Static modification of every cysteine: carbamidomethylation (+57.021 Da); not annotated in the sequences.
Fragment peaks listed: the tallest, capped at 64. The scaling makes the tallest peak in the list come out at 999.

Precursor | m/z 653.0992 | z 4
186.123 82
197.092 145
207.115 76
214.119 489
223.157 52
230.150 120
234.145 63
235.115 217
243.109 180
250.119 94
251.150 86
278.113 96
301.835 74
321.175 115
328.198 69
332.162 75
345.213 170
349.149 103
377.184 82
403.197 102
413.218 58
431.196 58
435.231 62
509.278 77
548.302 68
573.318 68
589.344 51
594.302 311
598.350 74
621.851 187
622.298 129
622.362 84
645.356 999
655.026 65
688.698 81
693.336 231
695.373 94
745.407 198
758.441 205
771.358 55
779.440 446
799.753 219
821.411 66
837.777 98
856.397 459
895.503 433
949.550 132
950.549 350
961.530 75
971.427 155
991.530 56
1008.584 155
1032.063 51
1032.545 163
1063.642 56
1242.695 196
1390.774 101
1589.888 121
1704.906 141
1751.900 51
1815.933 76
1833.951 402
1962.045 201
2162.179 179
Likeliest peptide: VNYAVTKEDSIFPHIHLPGGISSK
Estimated confidence: 99%
Modified residues: none
Calculated monoisotopic mass: 2608.3649 Da
Share of listed intensity explained: 51%
Bond coverage: 17 of 23
From protein: DNA ligase (SMACR_00082, A0A8S8ZKB7)
Protein positions: 749-772
Protein's organism: Sordaria macrospora
Order taken from the database: V1-N2, S10-F12, G19-I21, S23-K24
Annotation: 186.123 [a2+]; 197.092 [b2-NH3+]; 214.119 [b2+]; 223.157 [internal-HI-CO]; 230.150 [internal-TK]; 234.145 [y2+]; 250.119 [internal-NY-CO]; 251.150 [internal-HI]; 278.113 [internal-NY]; 321.175 [y3+]; 349.149 [internal-NYA]; 377.184 [b3+]; 431.196 [b4-NH3+]; 548.302 [y6+]; 573.318 [y11++]; 598.350 [internal-PHIHL]; 621.851 [y12++]; 645.356 [y7+]; 758.441 [y8+]; 895.503 [y9+]; 1008.584 [y10+]; 1032.063 [y19++]; 1242.695 [y12+]; 1589.888 [y15+]; 1704.906 [y16+]; 1815.933 [y17-H2O+]; 1833.951 [y17+]; 1962.045 [y18+]; 2162.179 [y20+]

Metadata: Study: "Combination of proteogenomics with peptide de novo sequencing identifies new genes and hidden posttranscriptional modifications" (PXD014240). Material from Sordaria macrospora was analysed. Sample conditions: strain: R19027 (wild type); genotype: wild type; genome: PRJNA391581; material: mycelium; time: 7 days; medium: BMM liquid medium; method: trypsin digestion, pH 8. Proteins were subjected to digestion with trypsin.